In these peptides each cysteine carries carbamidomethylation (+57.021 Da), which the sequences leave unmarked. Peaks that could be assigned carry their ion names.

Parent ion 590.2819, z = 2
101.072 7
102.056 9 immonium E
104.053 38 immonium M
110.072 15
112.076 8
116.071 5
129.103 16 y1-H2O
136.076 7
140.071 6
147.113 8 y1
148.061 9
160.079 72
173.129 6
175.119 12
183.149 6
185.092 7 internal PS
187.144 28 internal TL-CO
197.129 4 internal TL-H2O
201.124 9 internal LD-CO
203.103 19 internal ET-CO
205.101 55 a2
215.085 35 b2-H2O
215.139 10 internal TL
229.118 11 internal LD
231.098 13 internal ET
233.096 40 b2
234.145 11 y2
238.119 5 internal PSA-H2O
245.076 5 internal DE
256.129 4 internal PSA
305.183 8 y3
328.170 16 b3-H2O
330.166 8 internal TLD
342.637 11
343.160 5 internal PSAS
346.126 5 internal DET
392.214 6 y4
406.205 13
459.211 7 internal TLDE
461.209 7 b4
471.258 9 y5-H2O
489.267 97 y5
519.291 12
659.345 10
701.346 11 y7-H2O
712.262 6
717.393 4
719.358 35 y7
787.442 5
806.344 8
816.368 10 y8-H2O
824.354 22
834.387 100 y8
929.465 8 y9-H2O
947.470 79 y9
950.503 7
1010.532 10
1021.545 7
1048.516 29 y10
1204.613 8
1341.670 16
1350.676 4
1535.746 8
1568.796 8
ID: MTLDETPSASK
Est. probability: 99%
Calculated mass: 1178.5489 Da | Precursor error: +0.3 ppm | Explained intensity: 71% | Bonds covered: 9 of 10 | Protein: Intraflagellar transport protein IFT88, putative (Tb11.55.0006, Q386Y0) | Measured neutral mass: 1178.549 Da

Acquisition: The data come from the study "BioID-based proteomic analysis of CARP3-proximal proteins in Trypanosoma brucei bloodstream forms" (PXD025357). Derived from Trypanosoma brucei. Sample conditions: material: cells; time: bloodstream form. Digestion protease: trypsin. MS/MS acquired on Q Exactive. Charge deconvolution was applied to those fragments whose charge was readable.